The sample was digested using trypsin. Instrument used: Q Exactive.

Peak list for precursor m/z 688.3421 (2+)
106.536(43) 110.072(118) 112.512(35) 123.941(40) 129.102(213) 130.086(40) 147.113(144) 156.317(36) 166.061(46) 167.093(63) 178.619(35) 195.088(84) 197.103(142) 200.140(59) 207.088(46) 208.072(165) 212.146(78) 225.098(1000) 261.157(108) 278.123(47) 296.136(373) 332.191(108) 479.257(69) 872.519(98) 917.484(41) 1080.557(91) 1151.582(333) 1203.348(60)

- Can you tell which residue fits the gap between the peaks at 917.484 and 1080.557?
  Spacing 163.073 -> tyrosine (Y), residue mass 163.063.

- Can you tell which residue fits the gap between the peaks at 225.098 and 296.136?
  Between the peaks lies a gap of 71.038, matching alanine (A), for which the residue mass is 71.037.

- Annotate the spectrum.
  147.113 y1+ +K, 261.157 y2+ +N, 332.191 y3+ +A, 479.257 y4+ +F, 917.484 y8+, 1080.557 y9+ +Y, 1151.582 y10+ +A, 225.098 b2+ +SH, 296.136 b3+ +A, 129.102 y1-H2O+, 130.086 y1-NH3+, 207.088 b2-H2O+, 278.123 b3-H2O+, 197.103 a2+, 110.072 immonium H

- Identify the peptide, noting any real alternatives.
  SHAYTSHLFANK - 0.99

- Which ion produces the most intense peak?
  m/z 225.098: b2+, the first 2 residues (SH), charge 1+.

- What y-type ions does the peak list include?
  y1, y2, y3, y4, y8, y9 and y10.

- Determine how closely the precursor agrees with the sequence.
  Error +1.2 ppm vs. calculated m/z 688.3413.